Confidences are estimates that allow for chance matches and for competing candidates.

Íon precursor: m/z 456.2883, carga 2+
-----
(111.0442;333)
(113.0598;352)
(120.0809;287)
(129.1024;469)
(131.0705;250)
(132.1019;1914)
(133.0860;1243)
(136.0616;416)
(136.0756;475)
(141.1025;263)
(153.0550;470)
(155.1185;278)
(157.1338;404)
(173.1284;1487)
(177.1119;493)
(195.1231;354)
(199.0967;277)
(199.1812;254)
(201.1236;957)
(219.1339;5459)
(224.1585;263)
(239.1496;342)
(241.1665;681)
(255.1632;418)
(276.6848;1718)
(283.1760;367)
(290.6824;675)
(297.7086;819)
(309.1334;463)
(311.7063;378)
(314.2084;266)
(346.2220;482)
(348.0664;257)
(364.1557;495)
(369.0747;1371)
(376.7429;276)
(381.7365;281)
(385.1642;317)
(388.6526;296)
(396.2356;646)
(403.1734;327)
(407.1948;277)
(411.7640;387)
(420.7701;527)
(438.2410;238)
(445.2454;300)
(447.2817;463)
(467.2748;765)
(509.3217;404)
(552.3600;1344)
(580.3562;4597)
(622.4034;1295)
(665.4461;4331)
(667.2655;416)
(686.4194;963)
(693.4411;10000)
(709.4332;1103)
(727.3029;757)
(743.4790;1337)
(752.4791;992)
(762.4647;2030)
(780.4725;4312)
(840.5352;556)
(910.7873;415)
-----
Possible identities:
1. APARAILSL	99%
Molecular formula: C41H74N12O11; Monoisotopic mass: 910.5600 Da; Precursor mass error: +2.2 ppm; Intensity explained: 67%; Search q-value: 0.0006; Source protein: Solute carrier family 23 member 2 (SLC23A2, Q9UGH3); Residues: 174-182; Stretches of unproven order: A3-R4
Annotated peaks:
-----
(111.0442;333) <?>
(113.0598;352) <?>
(120.0809;287) <?>
(129.1024;469) <?>
(131.0705;250) <?>
(132.1019;1914) <y1>
(133.0860;1243) <?>
(136.0616;416) <?>
(136.0756;475) <?>
(141.1025;263) <a2>
(153.0550;470) <?>
(155.1185;278) <?>
(157.1338;404) <?>
(173.1284;1487) <?>
(177.1119;493) <?>
(195.1231;354) <?>
(199.0967;277) <?>
(199.1812;254) <?>
(201.1236;957) <y2-H2O>
(219.1339;5459) <y2>
(224.1585;263) <?>
(239.1496;342) <?>
(241.1665;681) <?>
(255.1632;418) <?>
(276.6848;1718) <?>
(283.1760;367) <?>
(290.6824;675) <b6^2>
(297.7086;819) <?>
(309.1334;463) <?>
(311.7063;378) <?>
(314.2084;266) <y3-H2O>
(346.2220;482) <?>
(348.0664;257) <?>
(364.1557;495) <?>
(369.0747;1371) <?>
(376.7429;276) <?>
(381.7365;281) <b8-H2O^2>
(385.1642;317) <?>
(388.6526;296) <?>
(396.2356;646) <b4>
(403.1734;327) <?>
(407.1948;277) <?>
(411.7640;387) <y8-H2O^2>
(420.7701;527) <y8^2>
(438.2410;238) <?>
(445.2454;300) <?>
(447.2817;463) <precursor-H2O^2>
(467.2748;765) <b5>
(509.3217;404) <int(PARAI)>
(552.3600;1344) <a6>
(580.3562;4597) <b6>
(622.4034;1295) <int(PARAIL)>
(665.4461;4331) <a7>
(667.2655;416) <?>
(686.4194;963) <?>
(693.4411;10000) <b7>
(709.4332;1103) <?>
(727.3029;757) <?>
(743.4790;1337) <y7>
(752.4791;992) <a8>
(762.4647;2030) <b8-H2O>
(780.4725;4312) <b8>
(840.5352;556) <y8>
(910.7873;415) <?>
-----

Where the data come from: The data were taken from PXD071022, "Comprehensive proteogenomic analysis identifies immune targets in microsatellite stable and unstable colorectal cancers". The biological source of the sample is Homo sapiens. Conditions of this sample: material: primary tumor tissue (colon); clinical group: gastrointestinal stromal tumor; extract: HLA class I peptides (W6/32 immunoprecipitation). Protease: none. The instrument was Orbitrap Ascend.